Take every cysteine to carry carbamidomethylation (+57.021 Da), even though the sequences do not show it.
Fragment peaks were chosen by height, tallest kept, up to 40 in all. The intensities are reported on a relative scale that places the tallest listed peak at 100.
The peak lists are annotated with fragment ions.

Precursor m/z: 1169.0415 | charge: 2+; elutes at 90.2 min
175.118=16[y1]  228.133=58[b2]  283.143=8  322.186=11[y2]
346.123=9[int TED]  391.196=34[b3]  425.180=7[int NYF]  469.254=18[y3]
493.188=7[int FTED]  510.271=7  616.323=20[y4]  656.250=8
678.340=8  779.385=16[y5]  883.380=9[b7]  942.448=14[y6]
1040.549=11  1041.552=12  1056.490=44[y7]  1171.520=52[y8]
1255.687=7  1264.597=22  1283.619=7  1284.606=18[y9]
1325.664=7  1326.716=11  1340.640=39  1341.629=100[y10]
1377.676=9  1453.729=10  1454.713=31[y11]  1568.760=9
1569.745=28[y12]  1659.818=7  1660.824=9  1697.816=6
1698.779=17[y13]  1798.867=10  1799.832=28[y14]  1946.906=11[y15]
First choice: LNYFTEDIGLN(+0.98)NYYFFFR 0.98
Molecular formula: C114H149N23O31 | Monoisotopic mass: 2336.0790 Da | Mass error: -4.5 ppm | Source protein: Uncharacterized protein (100118565, A0A7M6UW47) | Precursor neutral mass: 2336.068 Da | Order not shown by the fragments: L1-N2

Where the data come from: The sample was sourced from Nasonia vitripennis. Enzymatic digestion was performed using trypsin. Data were collected on Q Exactive HF.